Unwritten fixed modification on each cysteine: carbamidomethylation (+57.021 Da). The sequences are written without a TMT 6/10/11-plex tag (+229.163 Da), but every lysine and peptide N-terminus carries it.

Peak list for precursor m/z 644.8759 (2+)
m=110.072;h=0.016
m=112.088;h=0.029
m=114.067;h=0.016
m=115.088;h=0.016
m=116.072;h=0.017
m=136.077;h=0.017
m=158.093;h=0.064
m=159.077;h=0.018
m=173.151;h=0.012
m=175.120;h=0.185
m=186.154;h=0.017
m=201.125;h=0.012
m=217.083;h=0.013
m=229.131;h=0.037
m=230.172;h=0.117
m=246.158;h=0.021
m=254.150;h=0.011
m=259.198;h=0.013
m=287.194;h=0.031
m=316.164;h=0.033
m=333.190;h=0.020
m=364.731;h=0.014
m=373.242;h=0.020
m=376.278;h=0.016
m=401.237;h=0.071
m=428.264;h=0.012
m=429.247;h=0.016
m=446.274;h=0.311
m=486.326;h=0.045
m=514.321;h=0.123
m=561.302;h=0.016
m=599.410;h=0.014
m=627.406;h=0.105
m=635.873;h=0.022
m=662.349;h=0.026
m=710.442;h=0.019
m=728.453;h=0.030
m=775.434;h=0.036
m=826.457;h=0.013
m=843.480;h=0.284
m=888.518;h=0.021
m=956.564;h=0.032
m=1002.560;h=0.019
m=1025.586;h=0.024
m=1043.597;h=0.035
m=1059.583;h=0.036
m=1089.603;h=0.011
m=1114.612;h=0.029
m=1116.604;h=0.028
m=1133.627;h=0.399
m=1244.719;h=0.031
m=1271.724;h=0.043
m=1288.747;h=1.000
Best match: GNLLTDLSAR
Chance of being right: 0.99
Precursor mass error: +1.8 ppm | Bonds covered: 9 of 9 | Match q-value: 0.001 | Protein match: Acetylglutamate kinase (argB, Q0KF61) | Residues: 235-244 | Precursor neutral mass: 1287.737 Da | Order not shown by the fragments: none
Peak identities:
175.120 → y1
246.158 → y2
333.190 → y3
446.274 → y4
561.302 → y5
662.349 → y6
775.434 → y7
888.518 → y8
1002.560 → y9
287.194 → b1
401.237 → b2
514.321 → b3
627.406 → b4
728.453 → b5
843.480 → b6
956.564 → b7
1043.597 → b8
158.093 → y1-NH3
229.131 → y2-NH3
316.164 → y3-NH3
428.264 → y4-H2O
429.247 → y4-NH3
710.442 → b5-H2O
826.457 → b6-NH3
1025.586 → b8-H2O
259.198 → a1
373.242 → a2
486.326 → a3
599.410 → a4
635.873 → p-H2O++
1288.747 → p
159.077 → int. SA
201.125 → int. LS
217.083 → int. TD
112.088 → Imm-R-NH3
230.172 → intact tag

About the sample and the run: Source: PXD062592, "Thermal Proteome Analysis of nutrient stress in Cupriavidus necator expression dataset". The sample analysed here came from Cupriavidus necator H16. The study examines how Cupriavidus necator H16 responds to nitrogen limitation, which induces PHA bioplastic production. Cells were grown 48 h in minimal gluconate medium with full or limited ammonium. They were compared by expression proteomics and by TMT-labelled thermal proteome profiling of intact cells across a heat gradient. Experimental condition: strain: H16; material: cells. Enzymatic digestion was performed using trypsin. MS/MS acquired on Q Exactive. Fragments with a clear isotope pattern were recalculated as singly charged ions.